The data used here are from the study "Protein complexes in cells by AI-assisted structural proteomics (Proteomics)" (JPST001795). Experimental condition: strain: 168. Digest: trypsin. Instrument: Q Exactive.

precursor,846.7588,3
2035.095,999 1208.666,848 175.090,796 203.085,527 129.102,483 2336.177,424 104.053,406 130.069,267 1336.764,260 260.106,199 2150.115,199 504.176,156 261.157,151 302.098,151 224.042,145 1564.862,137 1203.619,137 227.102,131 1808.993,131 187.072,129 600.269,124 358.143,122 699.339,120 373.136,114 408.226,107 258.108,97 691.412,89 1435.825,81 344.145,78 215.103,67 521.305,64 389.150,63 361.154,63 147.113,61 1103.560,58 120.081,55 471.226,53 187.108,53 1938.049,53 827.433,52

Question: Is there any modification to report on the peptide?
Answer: Modifications to report: none.

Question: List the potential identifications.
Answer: MAGEDPEMIEVKPGYTVGLLFNK
Est. probability: 99%

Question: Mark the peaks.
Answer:
mz,ion
2035.095,y18
1208.666,y11
175.090,a2
203.085,b2
129.102,y1-H2O
2336.177,y21
104.053,immonium M
1336.764,y12
260.106,b3
2150.115,y19
504.176,b5
261.157,y2
302.098,internal-GED
1564.862,y14
227.102,internal-PE
1808.993,y16
187.072,internal-GE
600.269,internal-PEMIE
358.143,internal-PEM
699.339,internal-PEMIEV
373.136,internal-AGED
408.226,y3
258.108,internal-AGE
691.412,y6
1435.825,y13
521.305,y4
389.150,b4
361.154,a4
147.113,y1
120.081,immonium F
471.226,internal-PEMI
1938.049,y17

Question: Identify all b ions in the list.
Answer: b2, b3, b4 and b5.